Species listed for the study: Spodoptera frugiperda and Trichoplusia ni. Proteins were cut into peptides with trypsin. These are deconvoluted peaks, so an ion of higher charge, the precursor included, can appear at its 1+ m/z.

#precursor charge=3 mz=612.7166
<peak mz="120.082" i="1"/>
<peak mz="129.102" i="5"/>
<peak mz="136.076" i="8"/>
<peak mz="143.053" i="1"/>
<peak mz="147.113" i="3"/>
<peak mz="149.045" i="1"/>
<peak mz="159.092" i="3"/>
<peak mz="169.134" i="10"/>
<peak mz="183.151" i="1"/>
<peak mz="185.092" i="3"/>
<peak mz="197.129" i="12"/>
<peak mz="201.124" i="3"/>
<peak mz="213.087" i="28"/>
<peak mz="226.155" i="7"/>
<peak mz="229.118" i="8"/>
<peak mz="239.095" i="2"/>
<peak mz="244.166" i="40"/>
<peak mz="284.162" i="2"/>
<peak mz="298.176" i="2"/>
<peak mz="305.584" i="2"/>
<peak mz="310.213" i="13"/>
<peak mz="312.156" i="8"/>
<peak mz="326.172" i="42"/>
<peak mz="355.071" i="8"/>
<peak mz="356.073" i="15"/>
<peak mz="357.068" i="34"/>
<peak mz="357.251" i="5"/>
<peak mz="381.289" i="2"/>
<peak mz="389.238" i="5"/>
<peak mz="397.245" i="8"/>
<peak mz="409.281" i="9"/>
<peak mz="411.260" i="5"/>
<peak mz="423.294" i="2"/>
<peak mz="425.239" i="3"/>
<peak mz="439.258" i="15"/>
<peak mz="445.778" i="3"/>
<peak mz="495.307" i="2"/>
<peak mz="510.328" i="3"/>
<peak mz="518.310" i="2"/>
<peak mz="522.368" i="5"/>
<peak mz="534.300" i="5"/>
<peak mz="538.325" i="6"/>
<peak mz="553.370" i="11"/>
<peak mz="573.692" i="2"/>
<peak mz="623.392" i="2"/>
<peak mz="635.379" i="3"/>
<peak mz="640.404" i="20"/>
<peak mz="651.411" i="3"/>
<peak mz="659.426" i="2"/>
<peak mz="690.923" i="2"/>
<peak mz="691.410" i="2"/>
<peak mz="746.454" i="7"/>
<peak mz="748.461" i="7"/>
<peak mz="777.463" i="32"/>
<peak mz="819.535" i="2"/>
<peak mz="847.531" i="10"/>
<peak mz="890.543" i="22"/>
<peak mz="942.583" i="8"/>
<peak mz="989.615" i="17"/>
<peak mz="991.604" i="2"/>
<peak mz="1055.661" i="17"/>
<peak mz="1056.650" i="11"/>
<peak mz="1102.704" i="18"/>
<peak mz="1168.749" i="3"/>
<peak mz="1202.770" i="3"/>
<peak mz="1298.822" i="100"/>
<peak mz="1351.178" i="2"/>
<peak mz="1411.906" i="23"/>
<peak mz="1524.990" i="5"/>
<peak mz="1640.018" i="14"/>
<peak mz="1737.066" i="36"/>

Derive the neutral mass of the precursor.
1835.128 Da; that is (m/z − 1.00728) times 3.

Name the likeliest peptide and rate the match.
VPDILPVLVIHSPVLPK [very strong]

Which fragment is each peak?
147.113 [y1], 244.166 [y2], 357.251 [y3], 553.370 [y5], 640.404 [y6], 777.463 [y7], 389.238 [y7 2+], 890.543 [y8], 445.778 [y8 2+], 989.615 [y9], 495.307 [y9 2+], 1102.704 [y10], 1298.822 [y12], 1411.906 [y13], 1524.990 [y14], 1640.018 [y15], 1737.066 [y16], 197.129 [b2], 312.156 [b3], 425.239 [b4], 538.325 [b5], 635.379 [b6], 847.531 [b8], 690.923 [b13 2+], 129.102 [y1-H2O], 226.155 [y2-H2O], 169.134 [a2], 284.162 [a3], 397.245 [a4], 510.328 [a5], 819.535 [a8], 185.092 [int. SP], 201.124 [int. DI-CO], 213.087 [int. PD], 229.118 [int. DI], 310.213 [int. LPV], 326.172 [int. PDI], 409.281 [int. PVLV], 439.258 [int. PDIL], 522.368 [int. PVLVI], 659.426 [int. PVLVIH]